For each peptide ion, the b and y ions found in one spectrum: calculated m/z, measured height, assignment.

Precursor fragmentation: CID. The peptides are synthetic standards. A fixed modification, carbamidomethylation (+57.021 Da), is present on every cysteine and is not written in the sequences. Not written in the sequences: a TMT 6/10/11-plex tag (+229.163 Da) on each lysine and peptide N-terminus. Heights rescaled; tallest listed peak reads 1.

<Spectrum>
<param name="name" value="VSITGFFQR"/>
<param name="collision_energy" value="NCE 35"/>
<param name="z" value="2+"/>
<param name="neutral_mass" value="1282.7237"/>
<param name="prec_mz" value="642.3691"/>
<mz>303.178 329.239 416.271 450.246 529.355 597.314 630.402 654.336 687.424 755.383 834.492 868.468 955.500 981.561 1109.619</mz>
<intensity>0.020 0.230 0.320 0.040 0.190 0.040 0.060 0.160 0.330 0.340 0.600 0.200 1.000 0.320 0.240</intensity>
<label>"y2" "b1" "b2" "y3" "b3" "y4" "b4" "y5" "b5" "y6" "b6" "y7" "y8" "b7" "b8"</label>
</Spectrum>

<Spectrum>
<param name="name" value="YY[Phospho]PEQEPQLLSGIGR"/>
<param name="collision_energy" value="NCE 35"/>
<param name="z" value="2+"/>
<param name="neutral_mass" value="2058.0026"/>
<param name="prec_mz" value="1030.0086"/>
<mz>393.234 402.246 470.782 489.278 602.362 636.263 715.446 833.895 843.505 862.359 940.557 990.417 1069.600 1119.460 1197.659 1326.701 1344.571 1423.754 1457.655 1570.739 1666.784 1827.877 1884.898</mz>
<intensity>0.080 0.030 0.020 0.060 0.050 0.170 0.050 0.020 0.010 0.090 0.470 1.000 0.070 0.350 0.070 0.020 0.040 0.270 0.040 0.060 0.040 0.020 0.020</intensity>
<label>"b1" "y4" "y9^2+" "y5" "y6" "b2" "y7" "y14^2+" "y8" "b4" "y9" "b5" "y10" "b6" "y11" "y12" "b8" "y13" "b9" "b10" "y14" "b13" "b14"</label>
</Spectrum>

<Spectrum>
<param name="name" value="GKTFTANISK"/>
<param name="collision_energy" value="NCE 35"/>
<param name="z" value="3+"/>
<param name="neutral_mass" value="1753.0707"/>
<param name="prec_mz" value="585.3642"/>
<mz>322.728 373.252 376.276 431.763 446.786 463.308 497.310 532.829 555.821 589.850 644.450 646.392 689.908 690.435 734.450 745.497 761.472 862.520 892.566 993.613 1009.588 1064.651 1110.636 1178.693 1291.777</mz>
<intensity>0.039 0.118 0.235 0.020 0.412 0.961 0.608 0.588 0.059 1.000 0.039 0.627 0.137 0.471 0.078 0.039 0.235 0.177 0.039 0.020 0.039 0.039 0.039 0.039 0.020</intensity>
<label>"b2^2+" "b3^2+" "y1" "y6^2+" "b4^2+" "y2" "b5^2+" "b6^2+" "y8^2+" "b7^2+" "b2" "b8^2+" "b9^2+" "y4" "y9^2+" "b3" "y5" "y6" "b4" "b5" "y7" "b6" "y8" "b7" "b8"</label>
</Spectrum>

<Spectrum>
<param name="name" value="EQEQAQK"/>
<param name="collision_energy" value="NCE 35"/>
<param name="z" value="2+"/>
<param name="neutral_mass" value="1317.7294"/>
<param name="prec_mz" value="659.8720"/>
<mz>359.213 376.276 487.271 504.334 575.371 616.314 703.430 744.373 815.410 832.473 943.468 960.531</mz>
<intensity>0.790 0.810 0.510 0.580 0.580 0.930 0.690 0.670 0.820 0.630 1.000 0.880</intensity>
<label>"b1" "y1" "b2" "y2" "y3" "b3" "y4" "b4" "b5" "y5" "b6" "y6"</label>
</Spectrum>

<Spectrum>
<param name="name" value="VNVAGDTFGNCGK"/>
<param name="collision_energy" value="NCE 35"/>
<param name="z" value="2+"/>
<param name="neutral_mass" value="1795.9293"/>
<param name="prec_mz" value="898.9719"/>
<mz>329.239 376.276 433.297 443.282 542.350 593.328 613.387 670.409 707.371 764.392 785.435 886.483 911.461 1012.508 1033.552 1090.573 1127.535 1184.557 1204.616 1255.594 1354.662 1364.647 1421.668 1468.705</mz>
<intensity>0.130 0.050 0.080 0.290 0.280 0.120 0.250 0.080 0.070 0.260 1.000 0.060 0.140 0.930 0.080 0.050 0.080 0.360 0.080 0.400 0.100 0.040 0.040 0.270</intensity>
<label>"b1" "y1" "y2" "b2" "b3" "y3" "b4" "b5" "y4" "y5" "b6" "b7" "y6" "y7" "b8" "b9" "y8" "y9" "b10" "y10" "y11" "b11" "b12" "y12"</label>
</Spectrum>

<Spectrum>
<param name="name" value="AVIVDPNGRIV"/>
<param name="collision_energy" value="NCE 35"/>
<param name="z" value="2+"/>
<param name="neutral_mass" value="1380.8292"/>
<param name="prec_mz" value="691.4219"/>
<mz>301.207 400.276 444.293 513.360 576.340 612.428 632.882 655.389 727.455 770.416 869.484 982.568 1081.636</mz>
<intensity>0.080 0.110 0.010 0.120 0.050 0.070 0.010 1.000 0.910 0.020 0.030 0.050 0.030</intensity>
<label>"b1" "b2" "y4" "b3" "b9^2+" "b4" "b10^2+" "y6" "b5" "y7" "y8" "y9" "y10"</label>
</Spectrum>

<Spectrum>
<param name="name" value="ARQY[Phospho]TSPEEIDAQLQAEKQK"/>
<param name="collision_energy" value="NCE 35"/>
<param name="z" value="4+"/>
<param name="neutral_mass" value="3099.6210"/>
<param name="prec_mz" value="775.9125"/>
<mz>293.187 301.207 330.883 354.562 376.276 414.702 431.300 457.308 465.226 477.629 495.821 501.308 504.334 508.742 531.340 539.651 557.268 577.345 585.367 595.369 620.359 621.789 651.911 663.374 686.311 695.725 715.940 724.735 742.853 751.459 758.418 800.366 808.972 828.397 835.885 839.428 861.592 865.514 866.439 882.114 899.914 909.125 929.444 956.456 990.635 994.557 1016.476 1020.485 1043.083 1056.004 1061.672 1086.599 1113.529 1120.525 1137.123 1189.730 1242.572 1258.638 1302.815 1322.667 1371.614 1599.725</mz>
<intensity>0.020 0.030 0.020 0.010 0.220 0.040 0.150 0.040 0.050 0.030 0.090 0.010 0.090 0.110 0.200 0.040 0.060 0.020 0.050 0.230 0.040 0.260 0.290 0.050 0.680 0.150 0.310 0.130 1.000 0.880 0.320 0.400 0.640 0.050 0.150 0.040 0.110 0.240 0.240 0.040 0.310 0.080 0.170 0.150 0.110 0.080 0.120 0.070 0.310 0.060 0.080 0.130 0.030 0.060 0.030 0.040 0.030 0.010 0.030 0.030 0.030 0.010</intensity>
<label>"b3^2+" "b1" "y4^3+" "y5^3+" "y1" "b4^2+" "y3^2+" "b2" "b5^2+" "y8^3+" "y4^2+" "y9^3+" "y2" "b6^2+" "y5^2+" "y10^3+" "b7^2+" "y11^3+" "b3" "y6^2+" "y12^3+" "b8^2+" "y7^2+" "y13^3+" "b9^2+" "y14^3+" "y8^2+" "y15^3+" "b10^2+" "y9^2+" "y16^3+" "b11^2+" "y10^2+" "b4" "b12^2+" "y17^3+" "y3" "y11^2+" "b18^3+" "y18^3+" "b13^2+" "b19^3+" "b5" "b14^2+" "y4" "y13^2+" "b6" "b15^2+" "y14^2+" "b16^2+" "y5" "y15^2+" "b7" "b17^2+" "y16^2+" "y6" "b8" "y17^2+" "y7" "y18^2+" "b9" "b11"</label>
</Spectrum>

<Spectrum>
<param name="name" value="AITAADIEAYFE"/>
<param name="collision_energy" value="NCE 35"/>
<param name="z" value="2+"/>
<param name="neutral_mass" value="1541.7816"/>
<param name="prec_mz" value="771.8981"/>
<mz>295.129 301.207 414.291 458.192 515.339 529.229 586.376 657.413 658.272 885.524 886.383 1014.567 1085.604 1129.505 1248.667</mz>
<intensity>0.546 0.091 0.091 0.182 0.091 0.136 0.091 0.273 0.318 0.318 0.182 0.318 0.728 0.045 1.000</intensity>
<label>"y2" "b1" "b2" "y3" "b3" "y4" "b4" "b5" "y5" "b7" "y7" "b8" "b9" "y10" "b10"</label>
</Spectrum>

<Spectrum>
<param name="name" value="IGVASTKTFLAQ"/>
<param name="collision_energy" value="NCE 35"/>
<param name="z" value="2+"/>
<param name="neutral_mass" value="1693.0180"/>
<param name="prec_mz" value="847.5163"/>
<mz>343.254 400.276 499.344 558.363 570.381 608.887 657.413 682.421 738.963 758.461 774.482 936.572 1037.619 1115.719 1124.651 1195.688 1216.767 1294.757 1351.778</mz>
<intensity>0.070 0.080 0.130 0.110 0.090 0.180 0.050 0.450 1.000 0.030 0.950 0.040 0.040 0.020 0.090 0.130 0.010 0.020 0.130</intensity>
<label>"b1" "b2" "b3" "b7^2+" "b4" "b8^2+" "b5" "b9^2+" "b10^2+" "b6" "b11^2+" "y6" "y7" "b7" "y8" "y9" "b8" "y10" "y11"</label>
</Spectrum>